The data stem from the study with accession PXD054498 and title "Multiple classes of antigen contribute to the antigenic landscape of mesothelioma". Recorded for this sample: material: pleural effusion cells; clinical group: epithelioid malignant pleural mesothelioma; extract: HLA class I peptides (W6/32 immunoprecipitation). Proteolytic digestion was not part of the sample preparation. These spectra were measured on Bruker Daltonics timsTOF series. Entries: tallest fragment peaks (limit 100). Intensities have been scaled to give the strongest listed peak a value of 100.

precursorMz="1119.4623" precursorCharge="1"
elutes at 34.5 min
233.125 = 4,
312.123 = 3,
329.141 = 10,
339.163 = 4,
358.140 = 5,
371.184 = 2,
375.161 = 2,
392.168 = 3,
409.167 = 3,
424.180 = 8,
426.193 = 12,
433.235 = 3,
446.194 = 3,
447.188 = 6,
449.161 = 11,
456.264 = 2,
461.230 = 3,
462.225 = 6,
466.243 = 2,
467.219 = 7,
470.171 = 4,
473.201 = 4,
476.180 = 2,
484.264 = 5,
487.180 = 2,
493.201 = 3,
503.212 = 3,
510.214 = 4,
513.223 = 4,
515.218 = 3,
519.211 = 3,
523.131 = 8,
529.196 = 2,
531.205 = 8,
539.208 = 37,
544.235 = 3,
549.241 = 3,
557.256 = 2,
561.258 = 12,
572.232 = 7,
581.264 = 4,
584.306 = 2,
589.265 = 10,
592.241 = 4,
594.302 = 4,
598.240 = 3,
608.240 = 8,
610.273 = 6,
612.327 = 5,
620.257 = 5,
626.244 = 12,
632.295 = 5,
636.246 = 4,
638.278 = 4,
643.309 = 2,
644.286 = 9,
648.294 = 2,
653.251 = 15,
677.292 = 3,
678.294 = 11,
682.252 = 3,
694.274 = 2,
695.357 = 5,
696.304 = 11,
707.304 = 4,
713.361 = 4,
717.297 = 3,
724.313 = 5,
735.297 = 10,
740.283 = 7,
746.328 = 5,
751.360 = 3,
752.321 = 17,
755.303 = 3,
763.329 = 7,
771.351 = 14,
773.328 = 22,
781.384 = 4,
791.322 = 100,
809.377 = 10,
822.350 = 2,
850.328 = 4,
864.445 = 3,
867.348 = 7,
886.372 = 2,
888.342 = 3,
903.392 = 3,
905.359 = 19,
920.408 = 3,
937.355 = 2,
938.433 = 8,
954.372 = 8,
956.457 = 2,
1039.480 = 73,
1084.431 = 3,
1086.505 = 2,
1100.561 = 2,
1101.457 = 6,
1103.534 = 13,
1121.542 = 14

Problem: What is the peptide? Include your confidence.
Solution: DVNPYYDSF (almost certain, 99%)

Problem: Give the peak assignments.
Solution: [(329.14, "b3"), (375.16, "int(NPY)"), (409.17, "b4-NH3"), (424.18, "int(PYY)"), (426.19, "b4"), (529.20, "int(YYDS)"), (531.21, "y4"), (539.21, "int(PYYD)"), (561.26, "a5"), (572.23, "b5-NH3"), (589.27, "b5"), (626.24, "int(PYYDS)"), (694.27, "y5"), (735.30, "b6-NH3"), (752.32, "b6"), (773.33, "y6-H2O"), (791.32, "y6"), (850.33, "b7-NH3"), (867.35, "b7"), (888.34, "y7-NH3"), (905.36, "y7"), (937.36, "b8-NH3"), (954.37, "b8"), (1101.46, "p-H2O")]